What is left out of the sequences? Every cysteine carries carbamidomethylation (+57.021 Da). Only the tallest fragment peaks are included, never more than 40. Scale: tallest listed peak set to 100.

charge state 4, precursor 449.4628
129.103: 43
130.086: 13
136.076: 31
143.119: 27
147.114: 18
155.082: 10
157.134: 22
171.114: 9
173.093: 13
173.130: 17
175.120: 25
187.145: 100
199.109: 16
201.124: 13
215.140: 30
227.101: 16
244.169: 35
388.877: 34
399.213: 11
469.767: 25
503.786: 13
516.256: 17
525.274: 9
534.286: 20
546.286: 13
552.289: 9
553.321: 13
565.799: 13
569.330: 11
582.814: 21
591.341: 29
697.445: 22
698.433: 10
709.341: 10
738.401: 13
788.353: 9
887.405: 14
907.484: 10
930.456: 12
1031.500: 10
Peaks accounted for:
y1+	175.120
y3+	399.213
y4+	546.286
y5+	709.341
Imm-Y	136.076
Potential peptides:
  KLPEEEAECYFHSR (confidence 80%)

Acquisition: Sample source (organism): Homo sapiens. Conditions of this sample: material: kidney biopsy, formalin-fixed paraffin-embedded; clinical group: focal segmental glomerulosclerosis (children). The digestion used trypsin. Mass spectrometer Q Exactive HF, fragmentation HCD.